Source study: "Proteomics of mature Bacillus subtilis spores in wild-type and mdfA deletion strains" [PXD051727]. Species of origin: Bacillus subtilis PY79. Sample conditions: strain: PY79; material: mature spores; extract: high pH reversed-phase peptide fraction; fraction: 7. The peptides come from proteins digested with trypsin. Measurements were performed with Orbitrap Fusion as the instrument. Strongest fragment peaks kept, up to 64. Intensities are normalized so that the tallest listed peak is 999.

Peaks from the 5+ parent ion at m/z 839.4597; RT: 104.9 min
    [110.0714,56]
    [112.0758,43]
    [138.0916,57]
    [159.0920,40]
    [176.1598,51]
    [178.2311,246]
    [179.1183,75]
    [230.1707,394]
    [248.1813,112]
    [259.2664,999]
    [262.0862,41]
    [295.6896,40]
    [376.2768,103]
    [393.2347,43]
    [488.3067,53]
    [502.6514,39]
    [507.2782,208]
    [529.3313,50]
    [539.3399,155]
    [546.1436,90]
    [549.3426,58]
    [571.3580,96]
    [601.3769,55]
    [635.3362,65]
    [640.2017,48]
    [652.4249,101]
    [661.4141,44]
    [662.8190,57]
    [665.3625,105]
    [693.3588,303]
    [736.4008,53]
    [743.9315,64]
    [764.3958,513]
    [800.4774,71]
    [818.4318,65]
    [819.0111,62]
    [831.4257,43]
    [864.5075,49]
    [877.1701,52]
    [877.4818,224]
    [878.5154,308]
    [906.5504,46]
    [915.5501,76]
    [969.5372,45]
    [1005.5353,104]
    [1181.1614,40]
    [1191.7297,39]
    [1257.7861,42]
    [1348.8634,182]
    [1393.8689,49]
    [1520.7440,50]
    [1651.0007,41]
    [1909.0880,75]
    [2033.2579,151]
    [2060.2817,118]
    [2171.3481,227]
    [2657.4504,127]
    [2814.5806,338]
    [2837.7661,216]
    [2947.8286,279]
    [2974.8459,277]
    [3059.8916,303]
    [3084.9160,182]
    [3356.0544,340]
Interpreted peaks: 376.28 [y1] | 539.34 [y2] | 652.42 [y3] | 878.52 [y5] | 1348.86 [y7] | 2814.58 [y18] | 393.23 [b1] | 507.28 [b2] | 693.36 [b3] | 764.40 [b4] | 877.48 [b5] | 1005.54 [b6] | 1909.09 [y12-NH3] | 665.36 [a3] | 736.40 [a4] | 159.09 [imm W] | 230.17 [cleaved tag]
Call: (tmt)-YNWALQNM(ox)ISVEESK(tmt)DSFLDK(tmt)LPELYK(tmt), 90%
Modifications: a TMT 6/10/11-plex tag on the N-terminus, oxidation on M8, a TMT 6/10/11-plex tag on K15, a TMT 6/10/11-plex tag on K21 and a TMT 6/10/11-plex tag on K27 | Formula: C181[13C]16H306N38[15N]4O55S | Calculated monoisotopic mass: 4192.2578 Da | Mass error: +1.0 ppm | Bond coverage: 12 of 26 | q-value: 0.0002 | Protein's organism: Bacillus subtilis | Residues the ladder does not order: N7-I9, S10-D20, K21-L22, P23-E24